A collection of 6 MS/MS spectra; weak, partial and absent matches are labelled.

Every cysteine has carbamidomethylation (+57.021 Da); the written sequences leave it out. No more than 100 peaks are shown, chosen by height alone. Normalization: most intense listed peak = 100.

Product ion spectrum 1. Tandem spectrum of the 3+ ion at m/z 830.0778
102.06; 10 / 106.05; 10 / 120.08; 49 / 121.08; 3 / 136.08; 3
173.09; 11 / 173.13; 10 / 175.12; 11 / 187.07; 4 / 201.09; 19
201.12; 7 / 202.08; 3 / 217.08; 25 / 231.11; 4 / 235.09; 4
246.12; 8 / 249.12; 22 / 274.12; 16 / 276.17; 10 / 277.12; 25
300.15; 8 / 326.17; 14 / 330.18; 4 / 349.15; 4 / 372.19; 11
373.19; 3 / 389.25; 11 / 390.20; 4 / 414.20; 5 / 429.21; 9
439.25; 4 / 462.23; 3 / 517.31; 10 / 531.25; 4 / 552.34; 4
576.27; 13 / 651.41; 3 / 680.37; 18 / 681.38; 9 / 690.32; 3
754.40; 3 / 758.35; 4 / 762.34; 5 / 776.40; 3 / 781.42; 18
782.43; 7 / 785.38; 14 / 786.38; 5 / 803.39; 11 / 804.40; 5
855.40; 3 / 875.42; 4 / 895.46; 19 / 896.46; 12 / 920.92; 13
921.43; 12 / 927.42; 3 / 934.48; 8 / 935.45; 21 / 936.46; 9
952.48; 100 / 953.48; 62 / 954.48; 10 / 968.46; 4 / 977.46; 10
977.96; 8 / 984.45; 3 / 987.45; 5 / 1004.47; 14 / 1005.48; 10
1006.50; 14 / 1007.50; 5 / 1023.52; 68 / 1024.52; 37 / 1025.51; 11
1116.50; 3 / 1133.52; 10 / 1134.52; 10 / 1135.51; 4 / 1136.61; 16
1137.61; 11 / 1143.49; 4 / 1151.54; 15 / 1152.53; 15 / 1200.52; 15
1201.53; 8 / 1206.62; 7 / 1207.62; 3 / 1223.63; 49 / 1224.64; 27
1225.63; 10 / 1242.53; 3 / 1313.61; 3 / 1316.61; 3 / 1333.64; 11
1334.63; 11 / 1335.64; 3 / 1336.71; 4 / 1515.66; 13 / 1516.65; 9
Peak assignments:
y1+ +R	175.12
y2+ +T	276.17
y3+ +L	389.25
y4+ +Q	517.31
y5+ +Y	680.37
y6+ +T	781.42
y7+ +N	895.46
y8+ +G	952.48
y9+ +A	1023.52
y10+ +L	1136.61
y11+ +S	1223.63
y12+ +L	1336.71
b2+ +EF	277.12
b3+ +L	390.20
b5+ +GE	576.27
b7+ +NI	803.39
b9+ +SN	1004.47
b10+ +F	1151.54
y8-H2O+	934.48
y8-NH3+	935.45
y9-NH3+	1006.50
y11-NH3+	1206.62
b3-H2O+	372.19
b4-H2O+	429.21
b7-H2O+	785.38
b9-NH3+	987.45
b10-H2O+	1133.52
b12-H2O+	1333.64
a1+	102.06
a2+	249.12
internal IS-CO	173.13
internal GE	187.07
internal IS	201.12
internal SN	202.08
internal LGE	300.15
internal SNF	349.15
internal LGEN	414.20
internal ISNF	462.23
Imm-F	120.08
Imm-Y	136.08
Imm-F M+1	121.08
y5+ M+1	681.38
b7+ M+1	804.40
y7+ M+1	896.46
y8-NH3+ M+1	936.46
y8+ M+1	953.48
y8+ M+2	954.48
y9-NH3+ M+1	1007.50
y9+ M+1	1024.52
b10-H2O+ M+1	1134.52
y10+ M+1	1137.61
y11-NH3+ M+1	1207.62
y11+ M+1	1224.64
y11+ M+2	1225.63
Putative IDs:
* EFLGENISNFLSLAGNTYQLTR as its M+1 isotope	strong
Elemental formula: C111H171N29O36; Source protein: Apolipoprotein L1 (APOL1, O14791); Order taken from the database: E1-F2, G4-E5, N6-I7, S8-N9

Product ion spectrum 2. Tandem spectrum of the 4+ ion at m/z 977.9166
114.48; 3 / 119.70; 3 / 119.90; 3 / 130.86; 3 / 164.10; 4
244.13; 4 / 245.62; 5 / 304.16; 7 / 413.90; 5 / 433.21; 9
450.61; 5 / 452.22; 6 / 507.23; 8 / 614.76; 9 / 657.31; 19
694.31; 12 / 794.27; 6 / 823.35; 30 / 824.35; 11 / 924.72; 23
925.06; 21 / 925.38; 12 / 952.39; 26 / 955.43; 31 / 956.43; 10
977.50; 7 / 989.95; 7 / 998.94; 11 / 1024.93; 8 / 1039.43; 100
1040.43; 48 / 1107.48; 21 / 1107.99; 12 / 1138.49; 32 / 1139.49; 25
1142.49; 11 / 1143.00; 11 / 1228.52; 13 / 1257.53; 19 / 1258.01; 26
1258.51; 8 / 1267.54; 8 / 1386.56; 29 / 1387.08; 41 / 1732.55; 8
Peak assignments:
y2+ +ER	304.16
y3+ +E	433.21
y5+ +NF	694.31
y6+ +E	823.35
y7+ +E	952.39
y8+ +S	1039.43
y9+ +V	1138.49
y10+ +E	1267.54
b5+	657.31
b10+	1228.52
b10++	614.76
b17++	955.43
b18++ +S	998.94
b21++ +SEA	1142.49
b23++ +DD	1257.53
b18-H2O++	989.95
y6+ M+1	824.35
y8+ M+1	1040.43
y9+ M+1	1139.49
b21++ M+1	1143.00
Putative IDs:
* LREEEPEESEPAAHSFASSEADDQEVSEENFEER	strong
Elemental formula: C161H238N44O70; Source protein: Myelin transcription factor 1 (MYT1, Q01538); Order taken from the database: L1-E5, P6-E10, P11-A17, S19-A21, N30-F31, E33-R34

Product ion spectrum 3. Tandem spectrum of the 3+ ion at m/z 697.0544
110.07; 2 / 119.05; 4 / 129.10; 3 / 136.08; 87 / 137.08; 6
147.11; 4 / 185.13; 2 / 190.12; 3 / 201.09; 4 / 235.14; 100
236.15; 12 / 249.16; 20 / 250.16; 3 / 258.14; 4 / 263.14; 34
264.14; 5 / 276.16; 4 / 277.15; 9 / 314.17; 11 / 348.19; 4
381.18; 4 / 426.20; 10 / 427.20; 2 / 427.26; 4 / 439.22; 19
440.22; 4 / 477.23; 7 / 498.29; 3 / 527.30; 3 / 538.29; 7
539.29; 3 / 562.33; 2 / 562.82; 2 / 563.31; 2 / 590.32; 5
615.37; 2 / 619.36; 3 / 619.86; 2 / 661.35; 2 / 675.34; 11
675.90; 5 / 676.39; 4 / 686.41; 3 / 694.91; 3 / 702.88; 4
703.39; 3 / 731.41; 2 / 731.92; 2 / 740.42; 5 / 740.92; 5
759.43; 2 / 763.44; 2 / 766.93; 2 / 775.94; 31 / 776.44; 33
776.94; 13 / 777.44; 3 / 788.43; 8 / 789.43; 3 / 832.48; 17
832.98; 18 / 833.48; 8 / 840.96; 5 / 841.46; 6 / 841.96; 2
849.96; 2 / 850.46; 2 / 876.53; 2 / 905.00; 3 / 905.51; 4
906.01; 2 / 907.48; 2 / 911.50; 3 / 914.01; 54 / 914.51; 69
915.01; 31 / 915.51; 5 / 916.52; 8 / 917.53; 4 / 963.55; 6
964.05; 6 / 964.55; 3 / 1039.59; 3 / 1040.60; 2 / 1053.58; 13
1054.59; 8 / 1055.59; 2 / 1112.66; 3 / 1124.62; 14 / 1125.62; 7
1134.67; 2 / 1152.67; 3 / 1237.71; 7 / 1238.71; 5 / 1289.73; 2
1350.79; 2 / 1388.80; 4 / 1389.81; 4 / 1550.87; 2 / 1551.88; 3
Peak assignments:
y1+ +K	147.11
y2+ +E	276.16
y3+ +Y	439.22
y4+ +V	538.29
y5+ +H	675.34
y6+ +I	788.43
y7+ +K	916.52
y8+ +H	1053.58
y8++	527.30
y9+ +A	1124.62
y9++	562.82
y10+ +L	1237.71
y10++	619.36
y11+ +L	1350.79
y11++	675.90
y12++ +E	740.42
y13+ +A	1550.87
y13++	775.94
y14++ +I	832.48
y15++ +Y	914.01
y16++ +V	963.55
b2+ +YV	263.14
b3+ +Y	426.20
b13+	1551.88
b13++	776.44
y1-H2O+	129.10
y2-H2O+	258.14
y12-H2O++	731.41
y13-H2O++	766.93
y15-H2O++	905.00
y15-NH3++	905.51
a2+	235.14
internal IA	185.13
internal AE	201.09
internal YI-CO	249.16
internal YI	277.15
internal IAE	314.17
internal YIA	348.19
internal IAEL	427.26
internal YIAE	477.23
Imm-H	110.07
Imm-Y	136.08
Imm-Y M+1	137.08
a2+ M+1	236.15
internal YI-CO M+1	250.16
b2+ M+1	264.14
b3+ M+1	427.20
y3+ M+1	440.22
y4+ M+1	539.29
y10++ M+1	619.86
y11++ M+1	676.39
y12-H2O++ M+1	731.92
y12++ M+1	740.92
b13++ M+1	776.94
b13++ M+2	777.44
y6+ M+1	789.43
y14++ M+1	832.98
y14++ M+2	833.48
y15-NH3++ M+1	906.01
y15++ M+1	914.51
y15++ M+2	915.01
y15++ M+3	915.51
y7+ M+1	917.53
y16++ M+1	964.05
y16++ M+2	964.55
y8+ M+1	1054.59
y8+ M+2	1055.59
y9+ M+1	1125.62
y10+ M+1	1238.71
Putative IDs:
* YVYIAELLAHKIHVYEK	very strong
Elemental formula: C101H153N23O25; Source protein: Serum paraoxonase/arylesterase 1 (PON1, P27169); Order taken from the database: none

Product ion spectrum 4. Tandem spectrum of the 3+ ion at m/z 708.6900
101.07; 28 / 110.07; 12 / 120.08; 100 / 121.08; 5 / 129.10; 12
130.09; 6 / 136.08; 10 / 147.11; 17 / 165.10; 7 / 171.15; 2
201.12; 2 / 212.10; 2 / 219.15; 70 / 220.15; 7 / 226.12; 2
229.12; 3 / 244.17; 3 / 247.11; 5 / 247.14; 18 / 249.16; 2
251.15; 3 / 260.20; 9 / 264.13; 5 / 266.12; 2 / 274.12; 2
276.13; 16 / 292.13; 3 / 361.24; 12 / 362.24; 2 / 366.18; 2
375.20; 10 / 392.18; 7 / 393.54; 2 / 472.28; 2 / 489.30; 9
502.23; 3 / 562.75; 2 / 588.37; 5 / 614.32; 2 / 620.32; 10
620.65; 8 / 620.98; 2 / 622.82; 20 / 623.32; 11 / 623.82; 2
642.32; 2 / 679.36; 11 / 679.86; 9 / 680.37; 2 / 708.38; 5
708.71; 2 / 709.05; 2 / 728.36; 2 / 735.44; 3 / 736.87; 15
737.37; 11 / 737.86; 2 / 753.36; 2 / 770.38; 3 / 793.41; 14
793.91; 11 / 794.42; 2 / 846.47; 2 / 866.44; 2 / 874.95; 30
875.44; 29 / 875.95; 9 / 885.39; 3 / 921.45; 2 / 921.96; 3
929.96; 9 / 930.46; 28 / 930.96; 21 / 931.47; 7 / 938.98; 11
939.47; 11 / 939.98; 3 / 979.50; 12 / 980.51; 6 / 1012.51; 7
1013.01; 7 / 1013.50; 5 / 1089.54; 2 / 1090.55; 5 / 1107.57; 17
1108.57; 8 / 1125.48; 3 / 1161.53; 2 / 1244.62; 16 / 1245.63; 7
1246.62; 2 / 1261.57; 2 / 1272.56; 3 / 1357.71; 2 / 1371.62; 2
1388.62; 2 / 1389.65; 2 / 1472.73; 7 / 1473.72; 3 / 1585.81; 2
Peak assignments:
y1+ +K	147.11
y2+ +L	260.20
y3+ +T	361.24
y4+ +Q	489.30
y5+ +V	588.37
y6+ +F	735.44
y8+ +DE	979.50
y9+ +Q	1107.57
y10+ +H	1244.62
y10++	622.82
y11+ +L	1357.71
y11++	679.36
y12+ +D	1472.73
y12++	736.87
y13+ +I	1585.81
y13++	793.41
y14++ +Y	874.95
y15++ +Q	938.98
y16++ +F	1012.51
b2+ +VF	247.14
b3+ +Q	375.20
y1-H2O+	129.10
y1-NH3+	130.09
y4-NH3+	472.28
y7-H2O+	846.47
y9-H2O+	1089.54
y9-NH3+	1090.55
y12-NH3++	728.36
y14-NH3++	866.44
y15-H2O++	929.96
y15-NH3++	930.46
b11-NH3+	1371.62
a2+	219.15
internal ID-CO	201.12
internal ID	229.12
internal LH	251.15
internal QY-CO	264.13
internal HQ	266.12
internal FQ	276.13
internal QY	292.13
internal DLH	366.18
internal YID	392.18
Imm-Q	101.07
Imm-H	110.07
Imm-F	120.08
Imm-Y	136.08
Imm-F M+1	121.08
a2+ M+1	220.15
y3+ M+1	362.24
y10++ M+1	623.32
y10++ M+2	623.82
y11++ M+1	679.86
y11++ M+2	680.37
y12++ M+1	737.37
y13++ M+1	793.91
y13++ M+2	794.42
y14++ M+1	875.44
y14++ M+2	875.95
y15-NH3++ M+1	930.96
y15-NH3++ M+2	931.47
y15++ M+1	939.47
y15++ M+2	939.98
y16++ M+1	1013.01
y9+ M+1	1108.57
y10+ M+1	1245.63
Putative IDs:
* VFQYIDLHQDEFVQTLK as its M+1 isotope	strong
Elemental formula: C99H147N23O29; Source protein: Beta-Ala-His dipeptidase (CNDP1, Q96KN2); Order taken from the database: D10-E11

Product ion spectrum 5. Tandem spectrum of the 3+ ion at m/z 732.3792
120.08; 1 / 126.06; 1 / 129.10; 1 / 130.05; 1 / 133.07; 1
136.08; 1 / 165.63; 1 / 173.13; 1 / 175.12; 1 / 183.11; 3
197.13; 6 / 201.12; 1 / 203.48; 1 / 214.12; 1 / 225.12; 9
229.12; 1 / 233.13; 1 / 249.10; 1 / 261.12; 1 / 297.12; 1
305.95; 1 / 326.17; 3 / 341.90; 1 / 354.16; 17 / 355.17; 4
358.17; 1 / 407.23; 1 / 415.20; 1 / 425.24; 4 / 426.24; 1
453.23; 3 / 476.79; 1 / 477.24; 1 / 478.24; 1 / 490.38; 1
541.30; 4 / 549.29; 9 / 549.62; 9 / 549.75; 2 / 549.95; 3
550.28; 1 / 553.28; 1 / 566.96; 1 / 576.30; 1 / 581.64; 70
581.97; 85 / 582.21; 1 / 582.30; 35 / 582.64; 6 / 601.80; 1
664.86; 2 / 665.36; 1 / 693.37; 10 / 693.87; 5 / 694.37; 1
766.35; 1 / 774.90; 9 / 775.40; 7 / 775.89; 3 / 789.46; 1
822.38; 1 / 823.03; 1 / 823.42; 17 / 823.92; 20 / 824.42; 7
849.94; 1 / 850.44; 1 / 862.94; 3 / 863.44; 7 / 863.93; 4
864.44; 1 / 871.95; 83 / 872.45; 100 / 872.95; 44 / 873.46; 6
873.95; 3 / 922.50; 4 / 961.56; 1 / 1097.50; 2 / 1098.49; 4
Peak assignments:
y1+ +R	175.12
y5+	541.30
y9+	922.50
y12++ +SYR	664.86
y13++ +G	693.37
y14++ +Y	774.90
y15++ +P	823.42
y16++ +P	871.95
b2+ +[-17.0265]-QL	225.12
b3+ +E	354.16
b4+ +V	453.23
b5+ +P	550.28
y4-H2O+	426.24
y4-NH3++	214.12
y16-H2O++	862.94
y16-NH3++	863.44
a2+	197.13
a3+	326.17
a4+	425.24
internal PPYG	415.20
Imm-Y	136.08
b3+ M+1	355.17
y12++ M+1	665.36
y13++ M+1	693.87
y13++ M+2	694.37
y14++ M+1	775.40
y15++ M+1	823.92
y15++ M+2	824.42
y16-NH3++ M+1	863.93
y16++ M+1	872.45
y16++ M+2	872.95
y16++ M+3	873.46
Putative IDs:
* [-17.0265]-QLEVPPYGSYRPNVAPATPR	strong
Elemental formula: C100H151N27O29; Source protein: Myelin transcription factor 1 (MYT1, Q01538); Order taken from the database: Q1-L2, S9-R11, P12-A15, P16-P19

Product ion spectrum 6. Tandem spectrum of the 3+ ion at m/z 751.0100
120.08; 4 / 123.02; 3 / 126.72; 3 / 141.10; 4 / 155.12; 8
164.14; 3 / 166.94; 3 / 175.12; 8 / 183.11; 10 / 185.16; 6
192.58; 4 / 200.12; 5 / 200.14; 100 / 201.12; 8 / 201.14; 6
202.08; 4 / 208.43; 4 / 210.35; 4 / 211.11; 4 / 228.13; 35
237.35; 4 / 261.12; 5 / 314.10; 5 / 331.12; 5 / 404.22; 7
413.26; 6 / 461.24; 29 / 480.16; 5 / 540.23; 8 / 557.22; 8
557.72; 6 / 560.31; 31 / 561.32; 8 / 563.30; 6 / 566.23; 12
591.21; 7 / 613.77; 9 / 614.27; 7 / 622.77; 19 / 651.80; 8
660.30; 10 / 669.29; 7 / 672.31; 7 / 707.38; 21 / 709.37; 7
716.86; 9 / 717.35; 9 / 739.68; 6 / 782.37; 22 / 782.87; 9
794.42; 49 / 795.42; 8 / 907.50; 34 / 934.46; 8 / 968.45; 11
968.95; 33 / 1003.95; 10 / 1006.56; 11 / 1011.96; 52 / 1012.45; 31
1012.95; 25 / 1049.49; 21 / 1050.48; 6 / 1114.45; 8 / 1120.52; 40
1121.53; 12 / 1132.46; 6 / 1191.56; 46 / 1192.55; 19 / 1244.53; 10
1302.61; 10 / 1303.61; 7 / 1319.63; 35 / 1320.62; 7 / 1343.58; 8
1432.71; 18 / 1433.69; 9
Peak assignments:
y1+ +R	175.12
y4+ +EMK	563.30
y7+ +ELE	934.46
y8+ +D	1049.49
y9+ +A	1120.52
y10+ +A	1191.56
y11+ +Q	1319.63
y11++	660.30
y12+ +I	1432.71
y12++	716.86
y13++ +M	782.37
y16++ +NEE	968.45
y17++ +S	1011.96
b2+ +NL	228.13
y11-NH3+	1302.61
y11-NH3++	651.80
b2-NH3+	211.11
b5-H2O+	540.23
b6-H2O+	669.29
a2+	200.14
internal LS-H2O	183.11
internal LS	201.12
internal SN	202.08
internal SNE	331.12
a2+ M+1	201.14
y13++ M+1	782.87
y16++ M+1	968.95
y17++ M+1	1012.45
y17++ M+2	1012.95
y9+ M+1	1121.53
y11-NH3+ M+1	1303.61
Putative IDs:
* NLSNEEMIQAADELEEMKR as its M+1 isotope	moderate
* NLSN[+0.9840]EEMIQAADELEEMKR	very weak
Source protein: Transcription elongation factor A protein-like 1 (TCEAL1, Q15170)

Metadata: Source species: Homo sapiens. Protein cleavage by trypsin. Acquired with HCD fragmentation.